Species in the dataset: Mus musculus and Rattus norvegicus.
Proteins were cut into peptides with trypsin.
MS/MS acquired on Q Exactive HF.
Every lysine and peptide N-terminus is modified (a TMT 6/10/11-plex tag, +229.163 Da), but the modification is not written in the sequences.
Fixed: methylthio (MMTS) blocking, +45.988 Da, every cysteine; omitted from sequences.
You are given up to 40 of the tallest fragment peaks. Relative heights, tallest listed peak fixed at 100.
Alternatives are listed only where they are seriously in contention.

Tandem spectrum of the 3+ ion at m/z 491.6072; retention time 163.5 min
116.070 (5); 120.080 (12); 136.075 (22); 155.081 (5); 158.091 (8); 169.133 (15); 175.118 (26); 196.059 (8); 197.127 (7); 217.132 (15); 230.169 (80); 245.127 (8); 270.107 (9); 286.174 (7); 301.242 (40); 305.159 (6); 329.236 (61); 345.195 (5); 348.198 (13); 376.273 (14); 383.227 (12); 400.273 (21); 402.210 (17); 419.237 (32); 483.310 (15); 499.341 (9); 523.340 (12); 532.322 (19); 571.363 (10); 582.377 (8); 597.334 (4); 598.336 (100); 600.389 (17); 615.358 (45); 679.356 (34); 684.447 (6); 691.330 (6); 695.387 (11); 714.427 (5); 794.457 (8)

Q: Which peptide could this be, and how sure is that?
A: VPGDPVM(ox)IPFR (99%)

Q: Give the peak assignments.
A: 175.118 y1; 419.237 y3; 532.322 y4; 679.356 y5; 329.236 b1; 483.310 b3; 598.336 b4; 695.387 b5; 794.457 b6; 158.091 y1-NH3; 305.159 y2-NH3; 402.210 y3-NH3; 615.358 y5-CH4SO; 714.427 y6-CH4SO; 301.242 a1; 155.081 internal PG; 169.133 internal PV-CO; 197.127 internal PV; 217.132 internal PF-CO; 245.127 internal PF; 270.107 internal PGD; 120.080 immonium F; 230.169 intact tag

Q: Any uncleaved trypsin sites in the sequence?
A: It has none.

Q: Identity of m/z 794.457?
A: m/z 794.457 is b6: the first 6 residues (VPGDPV), charge 1+.

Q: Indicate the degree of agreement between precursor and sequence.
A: Calculation gives m/z 491.6093, hence an error of -4.2 ppm.

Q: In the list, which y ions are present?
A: y1, y3, y4 and y5.